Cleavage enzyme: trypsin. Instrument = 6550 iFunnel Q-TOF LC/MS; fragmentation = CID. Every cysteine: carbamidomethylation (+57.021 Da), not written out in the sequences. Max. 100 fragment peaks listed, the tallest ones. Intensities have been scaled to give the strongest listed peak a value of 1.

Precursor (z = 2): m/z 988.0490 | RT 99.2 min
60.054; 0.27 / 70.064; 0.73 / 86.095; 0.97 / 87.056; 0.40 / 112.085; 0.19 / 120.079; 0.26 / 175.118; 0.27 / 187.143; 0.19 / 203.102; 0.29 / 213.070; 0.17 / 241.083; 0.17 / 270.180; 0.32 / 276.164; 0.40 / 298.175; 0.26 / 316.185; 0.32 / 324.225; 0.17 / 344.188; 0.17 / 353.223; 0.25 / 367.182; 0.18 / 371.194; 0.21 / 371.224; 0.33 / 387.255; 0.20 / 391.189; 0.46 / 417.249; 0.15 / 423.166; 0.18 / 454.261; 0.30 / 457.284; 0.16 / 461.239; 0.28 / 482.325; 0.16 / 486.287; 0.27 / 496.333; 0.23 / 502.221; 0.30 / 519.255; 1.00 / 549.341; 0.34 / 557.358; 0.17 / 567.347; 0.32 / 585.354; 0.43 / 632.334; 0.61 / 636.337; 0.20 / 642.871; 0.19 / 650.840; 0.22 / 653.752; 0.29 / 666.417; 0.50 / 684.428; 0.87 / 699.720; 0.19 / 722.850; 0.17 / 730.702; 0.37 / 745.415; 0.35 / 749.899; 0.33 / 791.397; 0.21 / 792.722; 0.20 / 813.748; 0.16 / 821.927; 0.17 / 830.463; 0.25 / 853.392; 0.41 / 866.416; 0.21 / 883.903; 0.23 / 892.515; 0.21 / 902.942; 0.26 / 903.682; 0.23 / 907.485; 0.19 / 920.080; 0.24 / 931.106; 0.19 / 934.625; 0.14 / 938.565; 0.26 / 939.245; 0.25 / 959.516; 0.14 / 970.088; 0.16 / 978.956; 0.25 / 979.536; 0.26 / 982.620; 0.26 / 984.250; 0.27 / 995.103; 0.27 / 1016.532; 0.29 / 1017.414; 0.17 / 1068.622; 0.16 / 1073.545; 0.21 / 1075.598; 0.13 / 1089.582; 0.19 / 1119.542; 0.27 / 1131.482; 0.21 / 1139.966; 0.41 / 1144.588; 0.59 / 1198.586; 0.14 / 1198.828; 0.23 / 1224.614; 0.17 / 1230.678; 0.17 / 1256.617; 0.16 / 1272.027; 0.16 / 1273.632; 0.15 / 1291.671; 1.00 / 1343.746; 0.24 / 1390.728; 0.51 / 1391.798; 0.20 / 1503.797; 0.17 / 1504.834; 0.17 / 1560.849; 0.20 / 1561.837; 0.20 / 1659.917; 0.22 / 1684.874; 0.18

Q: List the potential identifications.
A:
1. TTIVGLVFQDGVILGADTR - very strong, 99%

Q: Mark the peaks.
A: y1 at 175.118, y2 at 276.164, y3 at 391.189, y5 at 519.255, y6 at 632.334, y7 at 745.415, y10 at 1016.532, y11 at 1144.588, y12 at 1291.671, y13 at 1390.728, y14 at 1503.797, y15 at 1560.849, y16 at 1659.917, y16++ at 830.463, b2 at 203.102, b3 at 316.185, b6 at 585.354, b7 at 684.428, b12 at 1230.678, b13 at 1343.746, y5-NH3 at 502.221, y12-H2O at 1273.632, b3-H2O at 298.175, b5-H2O at 454.261, b6-H2O at 567.347, b7-H2O at 666.417, precursor-NH3++ at 979.536, internal IVG at 270.180, internal TIVG at 371.224, internal GLVF at 417.249, imm L/I at 86.095, imm R-NH3 at 112.085, imm F at 120.079

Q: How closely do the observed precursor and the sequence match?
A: Calculated m/z: 988.0466; error: +2.5 ppm.

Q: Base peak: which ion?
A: The signal at m/z 519.255 is annotated y5: the last 5 residues (GADTR), charge 1+.